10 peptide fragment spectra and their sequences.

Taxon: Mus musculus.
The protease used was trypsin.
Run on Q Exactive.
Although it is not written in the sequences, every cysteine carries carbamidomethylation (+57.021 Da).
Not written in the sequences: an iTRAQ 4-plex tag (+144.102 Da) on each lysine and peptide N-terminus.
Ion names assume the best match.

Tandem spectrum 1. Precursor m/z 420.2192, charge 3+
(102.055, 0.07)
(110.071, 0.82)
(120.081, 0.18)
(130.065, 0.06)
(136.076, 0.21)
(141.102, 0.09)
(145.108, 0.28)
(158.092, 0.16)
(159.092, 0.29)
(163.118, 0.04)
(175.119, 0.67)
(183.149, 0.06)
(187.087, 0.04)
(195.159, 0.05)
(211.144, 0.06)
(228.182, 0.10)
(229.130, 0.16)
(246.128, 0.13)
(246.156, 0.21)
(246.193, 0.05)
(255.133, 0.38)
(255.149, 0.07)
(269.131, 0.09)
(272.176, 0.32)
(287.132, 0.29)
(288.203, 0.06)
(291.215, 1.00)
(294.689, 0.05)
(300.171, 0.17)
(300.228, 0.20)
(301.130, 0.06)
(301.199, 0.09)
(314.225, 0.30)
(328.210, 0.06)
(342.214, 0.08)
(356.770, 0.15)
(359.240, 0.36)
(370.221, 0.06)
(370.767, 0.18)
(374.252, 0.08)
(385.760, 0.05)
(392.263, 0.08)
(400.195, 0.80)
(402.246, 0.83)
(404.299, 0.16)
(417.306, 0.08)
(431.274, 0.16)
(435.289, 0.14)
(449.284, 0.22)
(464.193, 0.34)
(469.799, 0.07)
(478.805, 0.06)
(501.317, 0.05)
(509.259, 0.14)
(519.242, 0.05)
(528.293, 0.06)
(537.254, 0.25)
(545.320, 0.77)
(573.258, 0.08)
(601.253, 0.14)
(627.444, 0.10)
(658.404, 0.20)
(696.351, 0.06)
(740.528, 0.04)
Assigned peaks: 175.12 is y1 +R; 246.16 is y2 +A; 359.24 is y3 +I; 545.32 is y4 +W; 658.40 is y5 +L; 464.19 is b3 +M[Oxidation]GD; 601.25 is b4 +H; 301.13 is b4(2+); 158.09 is y1-NH3; 229.13 is y2-NH3; 342.21 is y3-NH3; 528.29 is y4-NH3; 400.20 is b3-CH4SO; 537.25 is b4-CH4SO; 573.26 is a4; 110.07 is imm H; 159.09 is imm W; 145.11 is cleaved tag
Proposed sequence: M[Oxidation]GDHLWIAR
Probability: 0.99
Theoretical neutral mass: 1257.6410 Da | Cleavages seen: 6 of 8 | Protein: Glutamine synthetase (Glul, P15105) | Taxon: Mus musculus

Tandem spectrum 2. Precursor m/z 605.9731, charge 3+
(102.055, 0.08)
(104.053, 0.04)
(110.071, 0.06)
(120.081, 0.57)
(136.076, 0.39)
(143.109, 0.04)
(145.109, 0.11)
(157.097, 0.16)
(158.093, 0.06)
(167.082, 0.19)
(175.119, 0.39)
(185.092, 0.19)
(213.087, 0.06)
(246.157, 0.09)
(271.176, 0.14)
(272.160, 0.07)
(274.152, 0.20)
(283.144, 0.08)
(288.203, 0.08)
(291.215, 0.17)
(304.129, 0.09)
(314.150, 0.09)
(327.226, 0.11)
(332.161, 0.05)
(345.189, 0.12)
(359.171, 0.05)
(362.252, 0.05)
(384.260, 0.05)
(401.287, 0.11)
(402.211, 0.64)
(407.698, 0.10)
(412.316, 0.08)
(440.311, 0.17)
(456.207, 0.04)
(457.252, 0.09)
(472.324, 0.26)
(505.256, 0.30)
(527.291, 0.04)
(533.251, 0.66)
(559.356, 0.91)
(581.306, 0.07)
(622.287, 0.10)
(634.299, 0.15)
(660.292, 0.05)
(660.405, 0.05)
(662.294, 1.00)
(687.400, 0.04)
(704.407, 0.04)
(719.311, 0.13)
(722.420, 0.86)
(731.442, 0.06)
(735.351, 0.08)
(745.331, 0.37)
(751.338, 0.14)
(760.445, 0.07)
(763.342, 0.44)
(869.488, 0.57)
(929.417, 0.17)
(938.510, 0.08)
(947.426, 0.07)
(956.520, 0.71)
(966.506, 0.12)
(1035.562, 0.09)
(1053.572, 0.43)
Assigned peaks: 175.12 is y1 +R; 288.20 is y2 +L; 401.29 is y3 +L; 472.32 is y4 +A; 559.36 is y5 +S; 722.42 is y6 +Y; 869.49 is y7 +F; 956.52 is y8 +S; 1053.57 is y9 +P; 527.29 is y9(2+); 274.15 is b1 +E; 345.19 is b2 +A; 402.21 is b3 +G; 533.25 is b4 +M; 662.29 is b5 +E; 763.34 is b6 +T; 947.43 is b8 +PS; 158.09 is y1-NH3; 271.18 is y2-NH3; 384.26 is y3-NH3; 704.41 is y6-H2O; 938.51 is y8-H2O; 1035.56 is y9-H2O; 745.33 is b6-H2O; 929.42 is b8-H2O; 246.16 is a1; 505.26 is a4; 634.30 is a5; 735.35 is a6; 157.10 is PS-CO internal; 167.08 is PS-H2O internal; 185.09 is PS internal; 272.16 is SAL internal; 314.15 is PSF-H2O internal; 332.16 is PSF internal; 102.06 is imm E; 104.05 is imm M; 120.08 is imm F; 136.08 is imm Y; 145.11 is cleaved tag
Proposed sequence: EAGMETPSFYSALLR
Probability: 0.99
Theoretical neutral mass: 1814.8995 Da | Cleavages seen: 14 of 14 | Protein: EF-hand calcium-binding domain-containing protein 6 (Efcab6, Q6P1E8) | Taxon: Mus musculus

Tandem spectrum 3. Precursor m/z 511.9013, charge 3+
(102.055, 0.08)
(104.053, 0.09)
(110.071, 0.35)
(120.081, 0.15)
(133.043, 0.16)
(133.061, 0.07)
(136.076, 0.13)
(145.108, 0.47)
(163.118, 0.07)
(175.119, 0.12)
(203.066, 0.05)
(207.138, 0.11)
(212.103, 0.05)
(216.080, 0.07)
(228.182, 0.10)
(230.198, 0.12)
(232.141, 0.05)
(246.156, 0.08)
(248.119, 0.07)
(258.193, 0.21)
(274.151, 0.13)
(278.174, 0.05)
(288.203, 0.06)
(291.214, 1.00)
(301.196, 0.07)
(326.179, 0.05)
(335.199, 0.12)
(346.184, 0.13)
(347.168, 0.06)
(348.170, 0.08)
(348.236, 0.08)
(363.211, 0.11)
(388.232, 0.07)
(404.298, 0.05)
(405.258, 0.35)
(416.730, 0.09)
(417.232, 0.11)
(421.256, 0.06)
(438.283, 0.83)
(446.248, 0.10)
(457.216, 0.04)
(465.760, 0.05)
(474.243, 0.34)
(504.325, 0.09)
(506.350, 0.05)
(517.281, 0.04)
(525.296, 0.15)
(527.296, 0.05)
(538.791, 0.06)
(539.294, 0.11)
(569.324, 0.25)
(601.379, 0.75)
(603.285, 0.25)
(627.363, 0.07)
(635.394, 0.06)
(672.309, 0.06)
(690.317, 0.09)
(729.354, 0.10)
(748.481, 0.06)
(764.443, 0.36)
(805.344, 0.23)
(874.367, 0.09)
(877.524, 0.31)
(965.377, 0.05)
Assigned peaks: 291.21 is y1 +K; 438.28 is y2 +F; 569.32 is y3 +M; 729.35 is y4 +C; 232.14 is b1 +S; 346.18 is b2 +N; 474.24 is b3 +Q; 603.29 is b4 +E; 690.32 is b5 +S; 805.34 is b6 +D; 965.38 is b7 +C; 421.26 is y2-NH3; 457.22 is b3-NH3; 672.31 is b5-H2O; 446.25 is a3; 102.06 is imm E; 104.05 is imm M; 120.08 is imm F; 133.04 is imm C(cam); 145.11 is cleaved tag
Proposed sequence: SNQESDCMFK
Probability: 0.99
Theoretical neutral mass: 1532.6843 Da | Cleavages seen: 9 of 9 | Protein: Glycerol-3-phosphate phosphatase (Pgp, Q8CHP8) | Taxon: Mus musculus

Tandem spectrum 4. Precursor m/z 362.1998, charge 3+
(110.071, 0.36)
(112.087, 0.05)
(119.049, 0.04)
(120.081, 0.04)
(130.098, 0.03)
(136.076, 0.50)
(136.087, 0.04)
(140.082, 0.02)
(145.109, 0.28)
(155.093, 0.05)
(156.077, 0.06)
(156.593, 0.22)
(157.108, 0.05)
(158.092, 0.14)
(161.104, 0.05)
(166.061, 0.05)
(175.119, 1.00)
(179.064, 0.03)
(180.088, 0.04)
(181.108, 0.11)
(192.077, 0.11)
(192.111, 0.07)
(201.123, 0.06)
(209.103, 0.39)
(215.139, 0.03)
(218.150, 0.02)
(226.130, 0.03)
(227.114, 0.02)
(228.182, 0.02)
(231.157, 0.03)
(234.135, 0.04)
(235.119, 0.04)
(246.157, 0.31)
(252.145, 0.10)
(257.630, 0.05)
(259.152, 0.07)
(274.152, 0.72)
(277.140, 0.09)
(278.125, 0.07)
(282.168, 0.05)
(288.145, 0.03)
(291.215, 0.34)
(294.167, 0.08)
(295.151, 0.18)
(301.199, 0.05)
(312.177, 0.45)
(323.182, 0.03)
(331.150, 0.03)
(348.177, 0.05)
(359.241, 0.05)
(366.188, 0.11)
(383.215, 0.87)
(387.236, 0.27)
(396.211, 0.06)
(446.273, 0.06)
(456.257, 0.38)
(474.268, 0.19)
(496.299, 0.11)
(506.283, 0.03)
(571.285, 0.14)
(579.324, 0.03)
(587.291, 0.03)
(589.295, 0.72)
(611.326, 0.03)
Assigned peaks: 175.12 is y1 +R; 312.18 is y2 +H; 156.59 is y2(2+); 383.22 is y3 +A; 192.11 is y3(2+); 496.30 is y4 +I; 611.33 is y5 +D; 274.15 is b1 +E; 387.24 is b2 +L; 474.27 is b3 +S; 589.30 is b4 +D; 157.11 is y1-H2O; 158.09 is y1-NH3; 294.17 is y2-H2O; 295.15 is y2-NH3; 366.19 is y3-NH3; 456.26 is b3-H2O; 571.29 is b4-H2O; 246.16 is a1; 359.24 is a2; 446.27 is a3; 181.11 is AH-CO internal; 201.12 is LS internal; 209.10 is AH internal; 110.07 is imm H; 112.09 is imm R-NH3; 145.11 is cleaved tag
Proposed sequence: ELSDIAHR
Probability: 0.99
Theoretical neutral mass: 1083.5795 Da | Cleavages seen: 7 of 7

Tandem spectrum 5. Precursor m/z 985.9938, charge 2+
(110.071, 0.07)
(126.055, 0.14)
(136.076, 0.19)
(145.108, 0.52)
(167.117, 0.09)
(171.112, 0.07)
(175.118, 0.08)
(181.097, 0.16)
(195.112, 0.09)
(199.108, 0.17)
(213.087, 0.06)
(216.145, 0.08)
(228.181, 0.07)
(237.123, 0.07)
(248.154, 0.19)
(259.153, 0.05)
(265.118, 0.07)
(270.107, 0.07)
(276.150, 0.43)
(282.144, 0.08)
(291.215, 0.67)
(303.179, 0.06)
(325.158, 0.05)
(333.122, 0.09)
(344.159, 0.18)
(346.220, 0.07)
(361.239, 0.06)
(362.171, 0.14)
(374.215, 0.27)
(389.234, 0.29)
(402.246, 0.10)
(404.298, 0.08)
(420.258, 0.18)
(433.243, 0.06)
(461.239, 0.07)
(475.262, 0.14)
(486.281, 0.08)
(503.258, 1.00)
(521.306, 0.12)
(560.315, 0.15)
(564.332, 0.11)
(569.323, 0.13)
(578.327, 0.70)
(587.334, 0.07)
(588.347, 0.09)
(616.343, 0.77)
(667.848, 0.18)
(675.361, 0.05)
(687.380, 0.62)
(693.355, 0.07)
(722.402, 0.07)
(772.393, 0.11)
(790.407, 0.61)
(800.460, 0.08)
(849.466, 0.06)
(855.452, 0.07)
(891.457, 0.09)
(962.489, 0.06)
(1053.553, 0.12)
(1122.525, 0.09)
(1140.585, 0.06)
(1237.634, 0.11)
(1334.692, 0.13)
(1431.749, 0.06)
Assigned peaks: 291.22 is y1 +K; 420.26 is y2 +E; 521.31 is y3 +T; 578.33 is y4 +G; 693.36 is y5 +D; 790.41 is y6 +P; 891.46 is y7 +T; 962.49 is y8 +A; 1122.53 is y9 +C; 276.15 is b1 +M; 389.23 is b2 +L; 587.33 is b4 +PT; 849.47 is b6 +YV; 402.25 is y2-H2O; 560.32 is y4-H2O; 772.39 is y6-H2O; 569.32 is b4-H2O; 248.15 is a1; 361.24 is a2; 270.11 is PDG internal; 333.12 is CAT internal; 344.16 is PTY-H2O internal; 362.17 is PTY internal; 461.24 is PTYV internal; 136.08 is imm Y; 145.11 is cleaved tag
Proposed sequence: MLPTYVCATPDGTEK
Probability: 0.99
Theoretical neutral mass: 1969.9733 Da | Cleavages seen: 12 of 14 | Protein: Hexokinase-2 (Hk2, O08528) | Taxon: Mus musculus

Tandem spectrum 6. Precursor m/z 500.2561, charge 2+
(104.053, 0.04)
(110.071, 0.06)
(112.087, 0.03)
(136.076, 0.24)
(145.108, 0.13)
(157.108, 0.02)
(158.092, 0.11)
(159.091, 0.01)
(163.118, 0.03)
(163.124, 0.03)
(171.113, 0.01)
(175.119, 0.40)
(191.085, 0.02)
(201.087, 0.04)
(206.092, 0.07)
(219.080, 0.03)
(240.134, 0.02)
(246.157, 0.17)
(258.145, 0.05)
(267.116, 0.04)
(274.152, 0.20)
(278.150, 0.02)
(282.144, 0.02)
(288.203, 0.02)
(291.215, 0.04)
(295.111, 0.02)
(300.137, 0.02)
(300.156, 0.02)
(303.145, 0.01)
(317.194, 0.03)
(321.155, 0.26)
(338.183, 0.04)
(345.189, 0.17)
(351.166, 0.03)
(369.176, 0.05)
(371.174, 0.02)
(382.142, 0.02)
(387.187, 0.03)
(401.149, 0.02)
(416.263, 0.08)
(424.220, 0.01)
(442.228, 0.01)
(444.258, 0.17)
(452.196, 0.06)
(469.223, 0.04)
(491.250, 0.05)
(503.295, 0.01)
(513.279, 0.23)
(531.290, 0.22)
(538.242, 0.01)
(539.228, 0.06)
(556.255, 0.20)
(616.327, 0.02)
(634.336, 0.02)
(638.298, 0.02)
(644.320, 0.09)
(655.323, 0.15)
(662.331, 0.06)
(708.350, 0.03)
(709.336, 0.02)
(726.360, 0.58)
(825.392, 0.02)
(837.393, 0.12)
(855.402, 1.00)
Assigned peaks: 175.12 is y1 +R; 338.18 is y2 +Y; 469.22 is y3 +M; 556.26 is y4 +S; 655.32 is y5 +V; 726.36 is y6 +A; 274.15 is b1 +E; 345.19 is b2 +A; 444.26 is b3 +V; 531.29 is b4 +S; 662.33 is b5 +M; 825.39 is b6 +Y; 157.11 is y1-H2O; 158.09 is y1-NH3; 321.16 is y2-NH3; 452.20 is y3-NH3; 538.24 is y4-H2O; 539.23 is y4-NH3; 638.30 is y5-NH3; 708.35 is y6-H2O; 709.34 is y6-NH3; 513.28 is b4-H2O; 644.32 is b5-H2O; 246.16 is a1; 317.19 is a2; 416.26 is a3; 503.30 is a4; 634.34 is a5; 491.25 is precursor-H2O(2+); 171.11 is AV internal; 191.09 is SM-CO internal; 219.08 is SM internal; 240.13 is AVS-H2O internal; 258.15 is AVS internal; 267.12 is MY-CO internal; 295.11 is MY internal; 382.14 is SMY internal; 104.05 is imm M; 112.09 is imm R-NH3; 136.08 is imm Y; 145.11 is cleaved tag
Proposed sequence: EAVSMYR
Probability: 0.99
Theoretical neutral mass: 998.4977 Da | Cleavages seen: 6 of 6 | Protein: Piercer of microtubule wall 1 protein (Pierce1, Q5BN45) | Taxon: Mus musculus

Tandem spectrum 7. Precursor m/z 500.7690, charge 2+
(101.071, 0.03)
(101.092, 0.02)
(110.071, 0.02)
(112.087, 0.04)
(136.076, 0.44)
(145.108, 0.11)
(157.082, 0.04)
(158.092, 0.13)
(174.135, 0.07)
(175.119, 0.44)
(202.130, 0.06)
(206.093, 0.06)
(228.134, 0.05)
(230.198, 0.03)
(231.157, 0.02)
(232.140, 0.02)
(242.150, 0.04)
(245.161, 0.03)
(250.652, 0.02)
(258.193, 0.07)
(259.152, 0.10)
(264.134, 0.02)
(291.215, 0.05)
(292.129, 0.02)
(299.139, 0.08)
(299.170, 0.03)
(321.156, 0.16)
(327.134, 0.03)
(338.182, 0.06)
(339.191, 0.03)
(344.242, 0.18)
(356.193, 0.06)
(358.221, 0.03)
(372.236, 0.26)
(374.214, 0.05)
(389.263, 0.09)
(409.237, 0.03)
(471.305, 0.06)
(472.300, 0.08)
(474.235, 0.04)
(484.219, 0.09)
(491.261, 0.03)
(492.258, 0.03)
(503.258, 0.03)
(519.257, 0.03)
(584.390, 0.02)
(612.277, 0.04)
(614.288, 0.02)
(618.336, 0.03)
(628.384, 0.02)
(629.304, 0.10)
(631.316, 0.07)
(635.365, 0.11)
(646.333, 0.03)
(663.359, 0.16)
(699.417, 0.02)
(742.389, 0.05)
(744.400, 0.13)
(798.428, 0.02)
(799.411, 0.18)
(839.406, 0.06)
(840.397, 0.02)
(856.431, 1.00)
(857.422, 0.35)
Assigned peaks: 175.12 is y1 +R; 338.18 is y2 +Y; 629.30 is y4 +QY; 742.39 is y5 +L; 799.41 is y6 +G; 202.13 is b1 +G; 259.15 is b2 +G; 372.24 is b3 +L; 663.36 is b5 +QY; 158.09 is y1-NH3; 321.16 is y2-NH3; 484.22 is y3-NH3; 612.28 is y4-NH3; 646.33 is b5-NH3; 174.14 is a1; 231.16 is a2; 344.24 is a3; 635.37 is a5; 492.26 is precursor-NH3(2+); 242.15 is LQ internal; 264.13 is QY-CO internal; 292.13 is QY internal; 299.14 is YY-CO internal; 299.17 is GLQ internal; 327.13 is YY internal; 101.07 is imm Q; 112.09 is imm R-NH3; 136.08 is imm Y; 145.11 is cleaved tag
Proposed sequence: GGLQYYR
Probability: 0.98
Theoretical neutral mass: 999.5260 Da | Cleavages seen: 5 of 6 | Protein: Prostaglandin E synthase (Ptges, Q9JM51) | Taxon: Mus musculus

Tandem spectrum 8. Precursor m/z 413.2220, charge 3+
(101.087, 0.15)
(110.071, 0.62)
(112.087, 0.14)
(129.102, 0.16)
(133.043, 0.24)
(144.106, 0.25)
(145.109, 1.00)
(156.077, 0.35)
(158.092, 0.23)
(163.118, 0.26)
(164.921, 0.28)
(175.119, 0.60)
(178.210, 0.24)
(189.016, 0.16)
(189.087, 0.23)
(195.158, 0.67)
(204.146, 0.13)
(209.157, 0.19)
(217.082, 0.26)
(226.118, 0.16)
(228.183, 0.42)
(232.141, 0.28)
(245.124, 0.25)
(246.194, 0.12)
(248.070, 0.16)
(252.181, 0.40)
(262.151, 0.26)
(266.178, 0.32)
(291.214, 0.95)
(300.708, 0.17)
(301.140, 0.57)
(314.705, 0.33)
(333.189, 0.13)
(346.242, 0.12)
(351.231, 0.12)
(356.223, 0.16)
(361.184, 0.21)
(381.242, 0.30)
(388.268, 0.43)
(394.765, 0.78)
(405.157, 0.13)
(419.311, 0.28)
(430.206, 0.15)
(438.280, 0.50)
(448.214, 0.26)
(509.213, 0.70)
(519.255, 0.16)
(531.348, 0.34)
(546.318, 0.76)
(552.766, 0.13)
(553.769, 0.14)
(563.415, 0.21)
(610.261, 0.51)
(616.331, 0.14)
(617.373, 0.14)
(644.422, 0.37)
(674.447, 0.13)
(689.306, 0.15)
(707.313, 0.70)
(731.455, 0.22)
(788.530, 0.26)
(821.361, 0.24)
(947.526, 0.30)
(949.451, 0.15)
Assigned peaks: 175.12 is y1 +R; 262.15 is y2 +S; 509.21 is y4 +SC; 610.26 is y5 +T; 707.31 is y6 +P; 821.36 is y7 +N; 209.16 is b1(2+) +K; 531.35 is b2 +N; 266.18 is b2(2+); 314.71 is b3(2+) +P; 158.09 is y1-NH3; 245.12 is y2-NH3; 405.16 is y3-NH3; 689.31 is y6-H2O; 356.22 is b4-H2O(2+); 112.09 is imm R-NH3; 133.04 is imm C(cam); 145.11 is cleaved tag
Proposed sequence: KNPTSCSR
Probability: 0.99
Theoretical neutral mass: 1236.6488 Da | Cleavages seen: 6 of 7 | Protein: Androgen receptor (Ar, P19091) | Taxon: Mus musculus

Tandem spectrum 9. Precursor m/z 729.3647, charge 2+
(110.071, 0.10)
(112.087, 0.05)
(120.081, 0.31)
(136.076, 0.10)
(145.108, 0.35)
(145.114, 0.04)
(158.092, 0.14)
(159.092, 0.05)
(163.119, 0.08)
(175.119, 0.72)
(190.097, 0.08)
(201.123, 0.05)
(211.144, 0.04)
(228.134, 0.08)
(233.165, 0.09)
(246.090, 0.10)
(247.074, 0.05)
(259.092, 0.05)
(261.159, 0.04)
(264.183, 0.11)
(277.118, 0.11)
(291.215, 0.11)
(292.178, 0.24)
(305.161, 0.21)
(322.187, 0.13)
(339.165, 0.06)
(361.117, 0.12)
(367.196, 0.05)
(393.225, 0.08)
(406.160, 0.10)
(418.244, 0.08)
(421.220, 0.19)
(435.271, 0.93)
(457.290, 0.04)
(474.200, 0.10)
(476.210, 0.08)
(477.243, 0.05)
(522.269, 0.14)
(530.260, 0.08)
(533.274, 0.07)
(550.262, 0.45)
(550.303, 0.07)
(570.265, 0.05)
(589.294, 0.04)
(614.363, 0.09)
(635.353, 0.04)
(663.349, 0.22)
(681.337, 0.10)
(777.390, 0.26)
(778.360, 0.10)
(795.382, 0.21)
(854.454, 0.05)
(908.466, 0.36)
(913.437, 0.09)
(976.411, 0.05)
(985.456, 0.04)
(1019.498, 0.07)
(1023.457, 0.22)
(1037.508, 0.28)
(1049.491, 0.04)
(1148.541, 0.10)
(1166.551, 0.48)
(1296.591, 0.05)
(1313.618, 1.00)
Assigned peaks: 175.12 is y1 +R; 322.19 is y2 +F; 435.27 is y3 +L; 550.30 is y4 +D; 681.34 is y5 +M; 795.38 is y6 +N; 908.47 is y7 +L; 1037.51 is y8 +E; 1166.55 is y9 +E; 292.18 is b1 +F; 421.22 is b2 +E; 550.26 is b3 +E; 663.35 is b4 +L; 777.39 is b5 +N; 1023.46 is b7 +MD; 158.09 is y1-NH3; 305.16 is y2-NH3; 418.24 is y3-NH3; 533.27 is y4-NH3; 778.36 is y6-NH3; 1019.50 is y8-H2O; 1148.54 is y9-H2O; 264.18 is a1; 393.23 is a2; 522.27 is a3; 635.35 is a4; 228.13 is LN internal; 233.17 is LF-CO internal; 246.09 is NM internal; 247.07 is MD internal; 259.09 is EE internal; 261.16 is LF internal; 361.12 is NMD internal; 474.20 is LNMD internal; 112.09 is imm R-NH3; 120.08 is imm F; 145.11 is cleaved tag
Proposed sequence: FEELNMDLFR
Probability: 0.99
Theoretical neutral mass: 1456.7142 Da | Cleavages seen: 9 of 9 | Protein: Endoplasmic reticulum chaperone BiP (Hspa5, P20029) | Taxon: Mus musculus

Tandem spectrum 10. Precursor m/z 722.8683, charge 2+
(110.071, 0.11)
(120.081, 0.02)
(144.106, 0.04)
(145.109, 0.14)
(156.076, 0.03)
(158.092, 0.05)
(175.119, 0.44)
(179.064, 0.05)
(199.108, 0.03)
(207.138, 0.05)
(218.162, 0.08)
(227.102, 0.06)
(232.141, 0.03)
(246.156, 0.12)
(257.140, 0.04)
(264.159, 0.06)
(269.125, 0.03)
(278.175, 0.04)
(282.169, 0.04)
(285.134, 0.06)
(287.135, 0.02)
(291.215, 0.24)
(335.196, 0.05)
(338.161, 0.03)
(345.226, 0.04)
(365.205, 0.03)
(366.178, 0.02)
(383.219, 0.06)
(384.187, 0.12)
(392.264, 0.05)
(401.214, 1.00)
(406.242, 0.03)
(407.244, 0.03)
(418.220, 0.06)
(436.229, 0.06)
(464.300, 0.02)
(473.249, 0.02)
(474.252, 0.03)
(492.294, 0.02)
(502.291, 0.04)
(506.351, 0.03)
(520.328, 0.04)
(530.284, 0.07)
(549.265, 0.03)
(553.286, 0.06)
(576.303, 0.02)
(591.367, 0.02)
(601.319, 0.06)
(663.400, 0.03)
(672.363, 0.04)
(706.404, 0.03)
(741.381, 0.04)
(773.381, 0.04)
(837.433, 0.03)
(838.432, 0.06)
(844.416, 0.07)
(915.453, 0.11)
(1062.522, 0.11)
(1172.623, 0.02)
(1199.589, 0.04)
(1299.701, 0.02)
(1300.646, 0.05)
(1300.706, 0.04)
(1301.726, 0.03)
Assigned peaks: 175.12 is y1 +R; 401.21 is y3 +PE; 773.38 is y7; 844.42 is y8 +A; 915.45 is y9 +A; 1062.52 is y10 +F; 1199.59 is y11 +H; 246.16 is b1 +T; 383.22 is b2 +H; 530.28 is b3 +F; 601.32 is b4 +A; 672.36 is b5 +A; 158.09 is y1-NH3; 287.14 is y2-NH3; 384.19 is y3-NH3; 365.21 is b2-H2O; 741.38 is b6-H2O; 218.16 is a1; 502.29 is a3; 199.11 is PE-CO internal; 227.10 is PE internal; 257.14 is HF-CO internal; 285.13 is HF internal; 110.07 is imm H; 120.08 is imm F; 145.11 is cleaved tag
Proposed sequence: THFAASVADPER
Probability: 0.99
Theoretical neutral mass: 1443.7228 Da | Cleavages seen: 7 of 11 | Protein: Acyl-CoA synthetase short-chain family member 3, mitochondrial (Acss3, Q14DH7) | Taxon: Mus musculus